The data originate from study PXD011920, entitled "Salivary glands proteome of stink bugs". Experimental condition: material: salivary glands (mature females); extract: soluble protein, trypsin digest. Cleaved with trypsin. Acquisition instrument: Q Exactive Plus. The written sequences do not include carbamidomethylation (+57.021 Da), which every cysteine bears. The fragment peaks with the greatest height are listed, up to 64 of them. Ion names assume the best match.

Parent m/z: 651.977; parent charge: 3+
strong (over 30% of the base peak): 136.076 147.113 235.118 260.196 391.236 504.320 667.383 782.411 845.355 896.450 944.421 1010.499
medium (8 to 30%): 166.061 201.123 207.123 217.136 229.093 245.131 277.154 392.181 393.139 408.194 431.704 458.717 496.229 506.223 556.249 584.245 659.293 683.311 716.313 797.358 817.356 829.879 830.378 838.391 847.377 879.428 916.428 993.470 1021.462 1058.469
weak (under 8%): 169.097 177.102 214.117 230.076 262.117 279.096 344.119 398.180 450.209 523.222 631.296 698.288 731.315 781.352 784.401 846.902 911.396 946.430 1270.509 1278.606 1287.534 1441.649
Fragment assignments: y1 +K at 147.11 | y2 +I at 260.20 | y3 +M at 391.24 | y4 +L at 504.32 | y5 +Y at 667.38 | y6 +D at 782.41 | y7 +N at 896.45 | y8 +N at 1010.50 | y14^2 at 846.90 | b3 +GGF at 262.12 | b5 +PH at 496.23 | b6 +Y at 659.29 | b7 +G at 716.31 | b8 +E at 845.36 | b9 +V at 944.42 | b10 +N at 1058.47 | b12 +ND at 1287.53 | y7-NH3 at 879.43 | y8-NH3 at 993.47 | y11-NH3 at 1278.61 | y14-NH3^2 at 838.39 | b12-NH3 at 1270.51 | a6 at 631.30 | a8 at 817.36 | a9 at 916.43 | internal PH-CO at 207.12 | internal VN at 214.12 | internal LM-CO at 217.14 | internal NN at 229.09 | internal ND at 230.08 | internal PH at 235.12 | internal LM at 245.13 | internal YL at 277.15 | internal DY at 279.10 | internal NND at 344.12 | internal DYL at 392.18 | internal NDY at 393.14 | internal PHY at 398.18 | internal YLM at 408.19 | internal NDYL at 506.22 | internal DYLM at 523.22 | internal PHYGE at 584.25 | internal PHYGEV at 683.31 | imm Y at 136.08
Possible peptides:
* GGFPHYGEVNNDYLMIK | secure
Modifications: none; Calculated mass: 1952.9091 Da; Share of listed intensity explained: 84%; Bonds covered: 13 of 16; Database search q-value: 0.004; Measured neutral mass: 1952.909 Da; Peptide ends: one end was not made by the enzyme